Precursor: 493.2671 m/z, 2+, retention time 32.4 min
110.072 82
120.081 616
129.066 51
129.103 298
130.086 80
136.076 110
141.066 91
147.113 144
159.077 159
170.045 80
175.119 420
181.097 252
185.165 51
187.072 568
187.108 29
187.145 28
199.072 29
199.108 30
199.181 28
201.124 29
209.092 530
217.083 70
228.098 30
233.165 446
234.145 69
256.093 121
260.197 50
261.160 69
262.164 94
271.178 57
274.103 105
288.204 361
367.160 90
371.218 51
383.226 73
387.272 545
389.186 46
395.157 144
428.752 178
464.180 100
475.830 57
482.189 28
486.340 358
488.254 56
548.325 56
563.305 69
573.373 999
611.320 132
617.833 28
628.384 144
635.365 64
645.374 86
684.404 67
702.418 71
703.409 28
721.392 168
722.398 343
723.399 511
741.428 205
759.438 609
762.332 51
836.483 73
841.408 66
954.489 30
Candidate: EPGESVVIR
Confidence in the match: 90%
Intensity explained: 54%
Peak labels:
573.373  y5
759.438  y7
187.072  int GE
387.272  y3
209.092  b2-H2O
175.119  y1
288.204  y2
486.340  y4
741.428  y7-H2O
428.752  y8++
159.077  int GE-CO
395.157  b4-H2O
256.093  int GES-H2O
274.103  int GES
702.418  y6
217.083  int ES
684.404  y6-H2O
271.178  y2-NH3
371.218  y7-H2O++
199.108  a2
187.108  int SV
199.072  int ES-H2O
482.189  b5-H2O

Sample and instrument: Sample organism: Homo sapiens. Proteins were cut into peptides with trypsin. Fragmentation type: HCD.